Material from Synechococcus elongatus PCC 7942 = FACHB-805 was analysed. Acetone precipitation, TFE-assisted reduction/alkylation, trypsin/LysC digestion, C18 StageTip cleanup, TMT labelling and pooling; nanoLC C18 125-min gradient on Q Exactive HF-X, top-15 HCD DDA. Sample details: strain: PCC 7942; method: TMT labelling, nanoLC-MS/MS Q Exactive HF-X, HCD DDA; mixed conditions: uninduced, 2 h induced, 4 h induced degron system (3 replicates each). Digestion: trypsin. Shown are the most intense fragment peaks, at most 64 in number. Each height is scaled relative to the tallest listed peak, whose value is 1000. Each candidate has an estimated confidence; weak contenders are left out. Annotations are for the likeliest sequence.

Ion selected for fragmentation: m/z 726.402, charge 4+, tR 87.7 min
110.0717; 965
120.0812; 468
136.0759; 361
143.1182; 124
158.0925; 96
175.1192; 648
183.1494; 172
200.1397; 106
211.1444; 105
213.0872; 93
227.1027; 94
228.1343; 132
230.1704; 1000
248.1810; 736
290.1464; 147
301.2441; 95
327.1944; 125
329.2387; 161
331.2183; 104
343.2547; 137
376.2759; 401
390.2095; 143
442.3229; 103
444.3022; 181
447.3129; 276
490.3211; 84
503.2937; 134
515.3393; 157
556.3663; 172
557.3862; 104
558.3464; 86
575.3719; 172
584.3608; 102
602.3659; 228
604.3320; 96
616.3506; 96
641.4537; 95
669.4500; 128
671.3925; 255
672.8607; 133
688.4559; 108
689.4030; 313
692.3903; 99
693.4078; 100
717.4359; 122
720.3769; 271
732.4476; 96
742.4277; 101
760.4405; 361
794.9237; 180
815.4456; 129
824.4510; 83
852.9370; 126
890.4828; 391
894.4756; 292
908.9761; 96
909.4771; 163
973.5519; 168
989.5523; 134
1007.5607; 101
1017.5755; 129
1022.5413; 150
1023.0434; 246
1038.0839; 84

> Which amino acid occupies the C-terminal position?
That is arginine (R).

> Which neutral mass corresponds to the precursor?
The calculation (m/z − 1.00728) × 4 returns 2901.579 Da.

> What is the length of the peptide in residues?
Number of residues: 25.

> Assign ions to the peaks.
175.1192 → y1 +R
604.3320 → y10^2
672.8607 → y11^2 +H
794.9237 → y13^2 +MI
908.9761 → y15^2 +LD
1022.5413 → y18^2 +GGI
331.2183 → b1 +[TMT6plex]-T
444.3022 → b2 +L
515.3393 → b3 +A
602.3659 → b4 +S
689.4030 → b5 +S
760.4405 → b6 +A
973.5519 → b9 +VGG
158.0925 → y1-NH3
584.3608 → b4-H2O
671.3925 → b5-H2O
742.4277 → b6-H2O
732.4476 → a6
228.1343 → AVG internal
110.0717 → imm H
230.1704 → intact tag
909.4771 → y15^2 iso1
1023.0434 → y18^2 iso1

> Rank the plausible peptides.
  [TMT6plex]-TLASSAVGGILDMIHHVEETAPLRR: 99%

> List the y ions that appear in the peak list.
y1, y10, y11, y13, y15 and y18.

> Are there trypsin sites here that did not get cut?
1; cleavage was missed after R24.

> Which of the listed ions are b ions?
b1, b2, b3, b4, b5, b6 and b9.

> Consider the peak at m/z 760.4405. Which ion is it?
mz=760.4405; ion=b6; description=the first 6 residues (TLASSA), charge 1+